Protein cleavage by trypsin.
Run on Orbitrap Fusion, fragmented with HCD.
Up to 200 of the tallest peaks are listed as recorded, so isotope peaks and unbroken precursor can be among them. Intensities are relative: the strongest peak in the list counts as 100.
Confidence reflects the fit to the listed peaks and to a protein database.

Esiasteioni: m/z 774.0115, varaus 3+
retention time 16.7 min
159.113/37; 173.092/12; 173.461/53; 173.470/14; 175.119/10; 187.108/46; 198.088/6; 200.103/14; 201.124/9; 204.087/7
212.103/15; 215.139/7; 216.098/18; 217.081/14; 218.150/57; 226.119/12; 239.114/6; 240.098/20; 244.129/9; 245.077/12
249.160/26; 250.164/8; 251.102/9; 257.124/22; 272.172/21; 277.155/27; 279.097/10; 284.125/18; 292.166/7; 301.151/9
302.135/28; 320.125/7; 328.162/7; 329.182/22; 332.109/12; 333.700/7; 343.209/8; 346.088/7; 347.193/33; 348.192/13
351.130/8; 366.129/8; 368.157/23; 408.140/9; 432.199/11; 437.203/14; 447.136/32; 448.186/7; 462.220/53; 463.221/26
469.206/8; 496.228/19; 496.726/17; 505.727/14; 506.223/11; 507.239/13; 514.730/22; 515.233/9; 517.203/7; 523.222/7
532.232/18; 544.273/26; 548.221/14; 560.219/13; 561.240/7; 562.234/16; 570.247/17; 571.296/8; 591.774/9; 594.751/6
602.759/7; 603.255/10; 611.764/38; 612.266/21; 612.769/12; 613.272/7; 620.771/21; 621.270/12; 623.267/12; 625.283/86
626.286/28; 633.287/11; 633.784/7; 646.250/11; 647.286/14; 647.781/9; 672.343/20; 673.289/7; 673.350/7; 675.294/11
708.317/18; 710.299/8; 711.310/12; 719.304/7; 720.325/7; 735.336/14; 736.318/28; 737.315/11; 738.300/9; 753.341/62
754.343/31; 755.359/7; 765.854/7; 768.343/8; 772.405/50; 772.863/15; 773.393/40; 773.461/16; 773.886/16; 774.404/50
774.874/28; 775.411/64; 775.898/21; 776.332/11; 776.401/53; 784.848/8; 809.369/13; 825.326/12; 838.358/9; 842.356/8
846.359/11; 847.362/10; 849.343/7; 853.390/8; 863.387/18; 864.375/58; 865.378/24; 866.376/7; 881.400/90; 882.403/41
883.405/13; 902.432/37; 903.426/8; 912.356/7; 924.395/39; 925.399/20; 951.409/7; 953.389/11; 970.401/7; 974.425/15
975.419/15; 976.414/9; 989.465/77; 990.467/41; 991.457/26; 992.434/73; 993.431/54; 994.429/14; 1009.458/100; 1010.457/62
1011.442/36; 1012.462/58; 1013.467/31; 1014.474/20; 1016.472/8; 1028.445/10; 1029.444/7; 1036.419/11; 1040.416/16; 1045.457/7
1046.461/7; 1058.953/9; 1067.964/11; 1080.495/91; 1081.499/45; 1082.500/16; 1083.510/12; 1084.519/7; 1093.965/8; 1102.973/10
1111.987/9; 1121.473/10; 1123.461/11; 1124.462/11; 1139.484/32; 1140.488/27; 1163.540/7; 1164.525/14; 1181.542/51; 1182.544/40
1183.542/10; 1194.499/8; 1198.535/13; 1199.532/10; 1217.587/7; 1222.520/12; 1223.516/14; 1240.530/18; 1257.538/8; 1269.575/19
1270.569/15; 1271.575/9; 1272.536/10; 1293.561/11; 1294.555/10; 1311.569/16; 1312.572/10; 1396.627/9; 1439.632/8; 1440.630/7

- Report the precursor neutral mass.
  In daltons, 2319.013, from (m/z − 1.00728) × 3.

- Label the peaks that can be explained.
  159.113 a_2, 173.092 internal-TA, 187.108 b_2, 198.088 internal-SQ-H2O, 200.103 internal-AQ, 201.124 y_2-NH3, 216.098 internal-SQ, 217.081 internal-DT, 218.150 y_2, 244.129 internal-KD, 245.077 internal-DE, 251.102 internal-DY-CO, 257.124 internal-QQ, 279.097 internal-DY, 284.125 b_3-H2O, 292.166 internal-YK, 301.151 internal-QTA, 302.135 b_3, 328.162 internal-AQQ, 329.182 y_3-H2O, 332.109 internal-DTD, 347.193 y_3, 366.129 internal-SDY, 408.140 internal-YDE, 432.199 y_7-H2O^2+, 462.220 y_4, 463.221 y_4 isotope, 496.228 y_8-H2O^2+, 496.726 y_8-H2O^2+ isotope, 561.240 b_10-H2O^2+, 570.247 b_10^2+, 611.764 b_11-H2O^2+, 612.266 b_11-H2O^2+ isotope, 612.769 b_11-H2O^2+ 2nd isotope, 613.272 b_11-H2O^2+ 3rd isotope, 620.771 b_11^2+, 621.270 b_11^2+ isotope, 625.283 y_5, 626.286 y_5 isotope, 647.286 b_12-H2O^2+, 708.317 b_6, 711.310 b_13-H2O^2+, 720.325 b_13^2+, 735.336 y_6-H2O, 736.318 y_6-NH3, 737.315 y_6-NH3 isotope, 753.341 y_6, 754.343 y_6 isotope, 768.343 p-NH3^3+, 809.369 b_7, 863.387 y_7-H2O, 864.375 y_15^2+, 881.400 y_7, 882.403 y_7 isotope, 883.405 y_7 2nd isotope, 924.395 b_8, 925.399 b_8 isotope, 991.457 y_8-H2O, 992.434 y_8-NH3, 993.431 y_8-NH3 isotope, 994.429 y_8-NH3 2nd isotope, 1009.458 y_8, 1010.457 y_8 isotope, 1058.953 y_18-NH3^2+, 1080.495 y_9, 1081.499 y_9 isotope, 1082.500 y_9 2nd isotope, 1083.510 y_9 3rd isotope, 1121.473 b_10-H2O, 1139.484 b_10, 1140.488 b_10 isotope, 1163.540 y_10-H2O, 1164.525 y_10-NH3, 1181.542 y_10, 1182.544 y_10 isotope, 1183.542 y_10 2nd isotope, 1222.520 b_11-H2O, 1223.516 b_11-NH3, 1240.530 b_11, 1293.561 b_12-H2O, 1294.555 b_12-H2O isotope, 1311.569 b_12, 1312.572 b_12 isotope, 1396.627 y_12, 1439.632 b_13, 1440.630 b_13 isotope

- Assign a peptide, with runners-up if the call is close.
  1. VSDYKDTDSQTAQQQYDEAK, probability 0.99

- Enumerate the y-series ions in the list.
  y2, y3, y4, y5, y6, y7, y8, y9, y10, y12 and y15.

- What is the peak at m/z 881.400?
  The signal at m/z 881.400 is annotated y_7: the last 7 residues (QQYDEAK), charge 1+.

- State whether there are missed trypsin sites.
  Yes: after K5 (1 in all).

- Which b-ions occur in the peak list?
  b2, b3, b6, b7, b8, b10, b11, b12 and b13.